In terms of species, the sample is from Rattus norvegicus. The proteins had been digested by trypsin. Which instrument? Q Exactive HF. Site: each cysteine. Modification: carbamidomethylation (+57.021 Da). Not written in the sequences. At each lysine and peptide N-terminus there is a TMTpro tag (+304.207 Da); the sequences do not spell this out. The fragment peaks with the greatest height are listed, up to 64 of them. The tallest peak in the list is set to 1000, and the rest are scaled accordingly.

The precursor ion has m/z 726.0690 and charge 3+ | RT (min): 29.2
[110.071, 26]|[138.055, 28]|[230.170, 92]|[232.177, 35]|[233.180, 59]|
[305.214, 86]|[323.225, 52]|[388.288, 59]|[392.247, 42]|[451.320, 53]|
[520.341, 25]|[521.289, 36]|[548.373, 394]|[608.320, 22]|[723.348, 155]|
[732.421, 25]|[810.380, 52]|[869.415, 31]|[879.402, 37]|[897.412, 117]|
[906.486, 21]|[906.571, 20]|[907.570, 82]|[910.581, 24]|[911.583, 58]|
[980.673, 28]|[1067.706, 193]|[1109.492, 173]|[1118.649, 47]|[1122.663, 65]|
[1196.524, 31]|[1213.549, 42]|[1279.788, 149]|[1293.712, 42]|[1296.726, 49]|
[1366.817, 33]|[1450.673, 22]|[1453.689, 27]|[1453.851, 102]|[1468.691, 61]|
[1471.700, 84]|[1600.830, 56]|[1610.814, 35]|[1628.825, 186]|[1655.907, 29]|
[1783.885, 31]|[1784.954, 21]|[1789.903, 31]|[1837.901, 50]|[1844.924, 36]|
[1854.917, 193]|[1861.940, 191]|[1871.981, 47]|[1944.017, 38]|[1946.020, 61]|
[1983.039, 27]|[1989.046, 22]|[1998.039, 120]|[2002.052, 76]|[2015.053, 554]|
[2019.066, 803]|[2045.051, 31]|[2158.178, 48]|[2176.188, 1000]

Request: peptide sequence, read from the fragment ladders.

A neutral mass of 2175.185 Da follows from the precursor at m/z 726.0690 with charge 3+.

The y ladder begins at 19.018 (water plus a proton) and is read from the C-terminus:
y1 451.320: +432.302 = K(+304.21)
y2 548.373: +97.053 = P
y3 980.673: +432.300 = K(+304.21)
y4 1067.706: +87.033 = S
y6 1279.788: +212.082 = possibly D + P
y7 1366.817: +87.029 = S
y8 1453.851: +87.034 = S
y10 1655.907: +202.056 = possibly D + S
y11 1784.954: +129.047 = E
What remains between the final y ion and the whole peptide (MH+)? 391.24 = S with the terminal +304.21

b series (read from the N-terminus; start 1.007, a proton):
b1 392.247: +391.240 = S with the terminal +304.21
b2 521.289: +129.042 = E
b3 608.320: +87.031 = S
b4 723.348: +115.028 = D
b5 810.380: +87.032 = S
b6 897.412: +87.032 = S
b8 1109.492: +212.080 = possibly D + P
b9 1196.524: +87.032 = S
b10 1628.825: +432.301 = K(+304.21)
Whole peptide (MH+, less water) minus the last b ion: 529.36 = possibly K(+304.21) + P

Combined: SESDSS<212.080>SKPK. These steps give only the mass of each gap.

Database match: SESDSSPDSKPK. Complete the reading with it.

212.080 = PD (calculated 212.080)
Its calculated mass is 2175.184 Da, and the precursor gives 2175.185.

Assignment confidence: 99%
Fragment matches: 2176.188 [parent], 548.373 [y2], 1067.706 [y4], 1628.825 [b10], 1109.492 [b8], 723.348 [b4], 1279.788 [y6], 897.412 [b6], 1453.851 [y8], 305.214 [cleaved tag], 1600.830 [a10], 451.320 [y1], 810.380 [b5], 392.247 [b1], 879.402 [b6-H2O], 521.289 [b2], 1610.814 [b10-H2O], 1366.817 [y7], 1196.524 [b9], 869.415 [a6], 1655.907 [y10], 980.673 [y3], 732.421 [int. PDSK], 608.320 [b3], 1784.954 [y11]